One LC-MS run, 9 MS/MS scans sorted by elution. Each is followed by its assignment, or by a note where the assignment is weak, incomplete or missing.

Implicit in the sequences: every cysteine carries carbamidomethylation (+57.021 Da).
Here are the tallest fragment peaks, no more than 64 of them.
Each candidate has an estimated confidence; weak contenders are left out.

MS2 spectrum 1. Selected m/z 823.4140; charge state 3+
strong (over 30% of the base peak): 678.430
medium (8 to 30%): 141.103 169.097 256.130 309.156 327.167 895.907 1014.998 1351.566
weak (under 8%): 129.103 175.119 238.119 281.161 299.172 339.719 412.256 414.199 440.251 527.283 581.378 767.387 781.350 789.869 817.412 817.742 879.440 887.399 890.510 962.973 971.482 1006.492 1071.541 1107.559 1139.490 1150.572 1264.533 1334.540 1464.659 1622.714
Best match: PASAISGQN[Deamidated]NNHSGNKPDPPPVLR
Confidence in the match: speculative
Other contenders: PASAISGQ[Deamidated]NNNHSGNKPDPPPVLR [speculative]; PASAISGQNNN[Deamidated]HSGNKPDPPPVLR [speculative]; PASAISGQNN[Deamidated]NHSGNKPDPPPVLR [speculative]
The doubt is over which residue is modified.
Marked peaks for the leading candidate: 141.103 = a2, 169.097 = b2, 175.119 = y1, 238.119 = b3-H2O, 256.130 = b3, 299.172 = a4, 309.156 = b4-H2O, 327.167 = b4, 339.719 = y6^2, 412.256 = a5, 440.251 = b5, 527.283 = b6, 581.378 = y5, 678.430 = y6, 767.387 = y22^3, 781.350 = b16-NH3^2, 789.869 = b16^2, 817.412 = parent-H2O^3, 817.742 = parent-NH3^3, 887.399 = b18-NH3^2, 890.510 = y8, 895.907 = b18^2, 962.973 = y18-NH3^2, 971.482 = y18^2, 1006.492 = y19-NH3^2, 1014.998 = y19^2, 1071.541 = y20^2, 1150.572 = y22^2

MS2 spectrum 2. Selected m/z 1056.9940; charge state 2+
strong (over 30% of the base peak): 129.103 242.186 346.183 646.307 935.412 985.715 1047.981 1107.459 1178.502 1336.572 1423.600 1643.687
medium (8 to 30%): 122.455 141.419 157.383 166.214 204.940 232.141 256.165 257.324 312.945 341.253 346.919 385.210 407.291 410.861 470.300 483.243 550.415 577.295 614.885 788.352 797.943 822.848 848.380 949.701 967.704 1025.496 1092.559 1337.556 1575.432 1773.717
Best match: LKVEGYSGTAGDSMAYHNGR
Confidence in the match: firm
Chemical formula: C89H137N27O31S | Order taken from the database: L1-K2, G5-Y6, G8-T9, G11-D12, M14-A15, G19-R20
Marked peaks: 232.141 = y2, 242.186 = b2, 341.253 = b3, 346.183 = y3, 470.300 = b4, 483.243 = y4, 646.307 = y5, 848.380 = y7, 935.412 = y8, 1047.981 = parent-H2O^2, 1107.459 = y10, 1178.502 = y11, 1336.572 = y13, 1423.600 = y14, 1643.687 = y16

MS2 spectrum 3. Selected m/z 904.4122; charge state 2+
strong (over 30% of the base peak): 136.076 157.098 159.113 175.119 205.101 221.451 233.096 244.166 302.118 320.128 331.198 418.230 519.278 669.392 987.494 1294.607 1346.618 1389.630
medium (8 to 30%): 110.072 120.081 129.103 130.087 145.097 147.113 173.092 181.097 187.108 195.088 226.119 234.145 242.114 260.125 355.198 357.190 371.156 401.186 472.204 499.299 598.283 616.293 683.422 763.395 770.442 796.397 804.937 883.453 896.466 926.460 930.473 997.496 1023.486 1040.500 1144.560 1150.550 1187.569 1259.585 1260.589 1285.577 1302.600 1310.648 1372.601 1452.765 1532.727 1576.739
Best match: TMSVSDFNYSR[Deamidated]TSPSK
Confidence in the match: firm
Chemical formula: C76H118N20O29S | Order taken from the database: T1-M2, S10-R11
Marked peaks: 120.081 = imm F, 129.103 = y1-H2O, 130.087 = y1-NH3, 136.076 = imm Y, 147.113 = y1, 159.113 = int SV-CO, 187.108 = int SV, 205.101 = a2, 233.096 = b2, 234.145 = y2, 302.118 = b3-H2O, 320.128 = b3, 331.198 = y3, 401.186 = b4-H2O, 418.230 = y4, 519.278 = y5, 763.395 = y7, 926.460 = y8, 1023.486 = y9-NH3, 1040.500 = y9, 1187.569 = y10, 1285.577 = y11-NH3, 1302.600 = y11, 1389.630 = y12

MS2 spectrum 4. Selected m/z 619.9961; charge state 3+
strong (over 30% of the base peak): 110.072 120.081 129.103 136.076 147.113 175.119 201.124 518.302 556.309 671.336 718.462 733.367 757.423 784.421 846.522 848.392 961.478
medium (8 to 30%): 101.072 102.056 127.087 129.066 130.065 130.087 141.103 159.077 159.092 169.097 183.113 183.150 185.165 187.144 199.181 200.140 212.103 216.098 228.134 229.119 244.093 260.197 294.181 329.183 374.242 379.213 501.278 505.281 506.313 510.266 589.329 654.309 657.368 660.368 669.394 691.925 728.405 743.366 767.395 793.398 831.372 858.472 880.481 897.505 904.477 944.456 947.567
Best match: DLKAENLLLDNNMNIK
Confidence in the match: firm
Chemical formula: C79H136N22O27S | Order taken from the database: D1-L2, K3-N6
Marked peaks: 102.056 = imm E, 129.103 = y1-H2O, 130.087 = y1-NH3, 147.113 = y1, 201.124 = a2, 229.119 = b2, 260.197 = y2, 329.183 = int KAE, 374.242 = y3, 505.281 = y4, 654.309 = b6-NH3, 671.336 = b6, 733.367 = y6, 767.395 = b7-NH3, 784.421 = b7, 831.372 = y7-NH3, 848.392 = y7, 880.481 = b8-NH3, 897.505 = b8, 944.456 = y8-NH3, 961.478 = y8

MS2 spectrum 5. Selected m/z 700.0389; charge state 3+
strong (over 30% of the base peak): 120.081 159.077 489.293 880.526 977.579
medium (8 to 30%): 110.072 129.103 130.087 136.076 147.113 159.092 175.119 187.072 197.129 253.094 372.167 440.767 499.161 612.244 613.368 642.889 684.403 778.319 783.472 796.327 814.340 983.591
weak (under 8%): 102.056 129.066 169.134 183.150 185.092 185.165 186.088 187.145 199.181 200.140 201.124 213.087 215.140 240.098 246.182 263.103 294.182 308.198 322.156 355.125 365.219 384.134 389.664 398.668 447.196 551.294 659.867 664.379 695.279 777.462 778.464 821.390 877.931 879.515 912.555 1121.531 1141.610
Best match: N[Deamidated]HMDITTPPLPPVAPEVLR
Confidence in the match: firm
Chemical formula: C94H152N24O28S | Order taken from the database: N1-H2, P8-L10, P15-L18
Marked peaks: 102.056 = imm E, 110.072 = imm H, 169.134 = int PV-CO, 175.119 = y1, 187.145 = int IT-CO, 197.129 = int PV, 215.140 = int IT, 253.094 = b2, 294.182 = int PPV, 308.198 = int PPL, 365.219 = int PPVA, 384.134 = b3, 398.668 = b7-H2O^2, 440.767 = y8^2, 447.196 = b8-H2O^2, 489.293 = y9^2, 499.161 = b4, 612.244 = b5, 613.368 = y5, 642.889 = y12^2, 684.403 = y6, 695.279 = b6-H2O, 783.472 = y7, 796.327 = b7-H2O, 814.340 = b7, 880.526 = y8, 977.579 = y9, 1121.531 = b10

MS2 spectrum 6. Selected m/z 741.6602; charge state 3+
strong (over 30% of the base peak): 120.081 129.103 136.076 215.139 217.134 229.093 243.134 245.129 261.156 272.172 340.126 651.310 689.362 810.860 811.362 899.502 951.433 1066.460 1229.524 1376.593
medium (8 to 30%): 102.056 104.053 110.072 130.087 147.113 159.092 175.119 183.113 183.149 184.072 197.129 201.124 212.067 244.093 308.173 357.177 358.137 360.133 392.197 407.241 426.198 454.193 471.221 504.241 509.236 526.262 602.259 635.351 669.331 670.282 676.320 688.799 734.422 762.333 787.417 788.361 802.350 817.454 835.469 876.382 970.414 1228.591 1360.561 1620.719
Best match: LENNMPFFYDYHFNENK at M+1
Confidence in the match: good
Chemical formula: C103H136N24O30S | Order taken from the database: L1-E2, Y11-H12, N14-E15
Marked peaks: 102.056 = imm E, 104.053 = imm M, 110.072 = imm H, 120.081 = imm F, 129.103 = y1-H2O, 130.087 = y1-NH3, 136.076 = imm Y, 147.113 = y1, 215.139 = a2, 217.134 = int PF-CO, 229.093 = int NN, 243.134 = b2, 244.093 = int EN, 245.129 = int PF, 261.156 = y2, 340.126 = int ENN-H2O, 357.177 = b3, 358.137 = int ENN, 360.133 = int NNM, 392.197 = int PFF, 454.193 = b4-NH3, 471.221 = b4, 504.241 = y4, 602.259 = b5, 651.310 = y5, 688.799 = y10^2, 762.333 = y11^2, 802.350 = y12-NH3^2, 810.860 = y12^2, 811.362 = y12^2 iso1, 876.382 = y13^2, 951.433 = y7, 1066.460 = y8, 1229.524 = y9, 1376.593 = y10, 1620.719 = y12

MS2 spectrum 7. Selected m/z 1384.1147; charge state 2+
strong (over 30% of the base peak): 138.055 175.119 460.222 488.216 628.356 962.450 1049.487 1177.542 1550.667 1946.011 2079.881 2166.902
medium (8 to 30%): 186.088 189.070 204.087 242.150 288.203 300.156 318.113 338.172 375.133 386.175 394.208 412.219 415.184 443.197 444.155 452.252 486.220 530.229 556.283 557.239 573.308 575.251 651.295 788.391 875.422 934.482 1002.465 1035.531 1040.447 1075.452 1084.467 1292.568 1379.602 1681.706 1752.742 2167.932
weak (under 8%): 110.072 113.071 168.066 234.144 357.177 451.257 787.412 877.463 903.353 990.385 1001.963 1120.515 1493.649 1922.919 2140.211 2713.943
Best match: GMEGLISPTEAMGNSN[Deamidated]GASSSCPGWLR
Confidence in the match: firm
Chemical formula: C113H179N33O42S3 | Order taken from the database: G1-M2, P8-E10, P23-W25
Marked peaks: 175.119 = y1, 189.070 = b2, 288.203 = y2, 300.156 = int EGL, 318.113 = b3, 375.133 = b4, 415.184 = int SPTE, 460.222 = a5, 488.216 = b5, 530.229 = int PTEAM, 628.356 = y5, 788.391 = y6, 875.422 = y7, 962.450 = y8, 1040.447 = y20^2, 1049.487 = y9, 1075.452 = y21-NH3^2, 1120.515 = y10, 1177.542 = y11, 1292.568 = y12, 1379.602 = y13, 1493.649 = y14, 1550.667 = y15, 1681.706 = y16, 1752.742 = y17, 2079.881 = y20, 2166.902 = y21

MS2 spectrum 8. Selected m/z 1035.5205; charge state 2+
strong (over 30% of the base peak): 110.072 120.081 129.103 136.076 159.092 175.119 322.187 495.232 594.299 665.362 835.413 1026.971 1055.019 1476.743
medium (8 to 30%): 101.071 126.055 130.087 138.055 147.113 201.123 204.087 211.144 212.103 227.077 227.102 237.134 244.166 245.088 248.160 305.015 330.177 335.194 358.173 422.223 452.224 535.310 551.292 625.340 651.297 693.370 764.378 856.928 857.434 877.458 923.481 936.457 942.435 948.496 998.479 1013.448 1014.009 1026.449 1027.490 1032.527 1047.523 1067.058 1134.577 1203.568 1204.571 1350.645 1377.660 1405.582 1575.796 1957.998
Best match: [Carbamyl]-SNIHVVNEWIANDISSTK
Confidence in the match: firm
Chemical formula: C89H140N26O31 | Order taken from the database: S1-N2, N7-E8, N12-D13
Marked peaks: 110.072 = imm H, 129.103 = y1-H2O, 130.087 = y1-NH3, 147.113 = y1, 159.092 = imm W, 201.123 = int IS, 227.077 = b2-H2O, 237.134 = int HV, 245.088 = b2, 248.160 = y2, 330.177 = a3, 335.194 = y3, 358.173 = b3, 422.223 = y4, 495.232 = b4, 535.310 = y5, 594.299 = b5, 693.370 = b6, 764.378 = y7, 835.413 = y8, 856.928 = y15^2, 936.457 = b8, 948.496 = y9, 1134.577 = y10, 1377.660 = y12, 1476.743 = y13, 1575.796 = y14

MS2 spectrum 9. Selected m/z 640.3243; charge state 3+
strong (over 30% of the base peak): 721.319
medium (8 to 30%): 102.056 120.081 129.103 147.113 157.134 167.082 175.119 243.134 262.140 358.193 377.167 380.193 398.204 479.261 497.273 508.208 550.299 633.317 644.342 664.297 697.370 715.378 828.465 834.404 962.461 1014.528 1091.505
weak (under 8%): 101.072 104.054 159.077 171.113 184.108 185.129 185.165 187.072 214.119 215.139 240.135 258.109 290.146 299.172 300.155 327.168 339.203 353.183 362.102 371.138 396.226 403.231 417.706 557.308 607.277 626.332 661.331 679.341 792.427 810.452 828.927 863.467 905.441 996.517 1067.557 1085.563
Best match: TGPAAVFALEGALGGVMDDK
Confidence in the match: firm
Chemical formula: C84H135N21O28S | Order taken from the database: T1-G2, P3-A4
Marked peaks: 102.056 = imm E, 104.054 = imm M, 120.081 = imm F, 129.103 = y1-H2O, 147.113 = y1, 157.134 = int AL-CO, 159.077 = b2, 171.113 = int AV, 185.129 = int AL, 187.072 = int EG, 214.119 = int GGV, 215.139 = int LE-CO, 240.135 = int PAA, 243.134 = int LE, 258.109 = int EGA, 262.140 = y2, 299.172 = a4, 300.155 = int LEG, 327.168 = b4, 339.203 = int PAAV, 362.102 = int MDD, 377.167 = y3, 380.193 = b5-H2O, 398.204 = b5, 417.706 = y8^2, 479.261 = b6-H2O, 497.273 = b6, 508.208 = y4, 557.308 = int PAAVFA, 607.277 = y5, 626.332 = b7-H2O, 644.342 = b7, 664.297 = y6, 697.370 = b8-H2O, 715.378 = b8, 721.319 = y7, 810.452 = b9-H2O, 828.465 = b9, 834.404 = y8, 905.441 = y9, 962.461 = y10, 996.517 = b11-H2O, 1014.528 = b11, 1067.557 = b12-H2O, 1085.563 = b12, 1091.505 = y11

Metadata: Origin (species): Homo sapiens. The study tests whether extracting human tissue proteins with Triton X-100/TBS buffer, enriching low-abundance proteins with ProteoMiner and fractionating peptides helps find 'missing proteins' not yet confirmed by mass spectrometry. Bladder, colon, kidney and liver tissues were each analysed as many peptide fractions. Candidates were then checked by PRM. Recorded for this sample: material: kidney tissue; method: LC-MS/MS, Q Exactive HF. The protein sample was treated with trypsin for digestion. Fragmentation was carried out by HCD.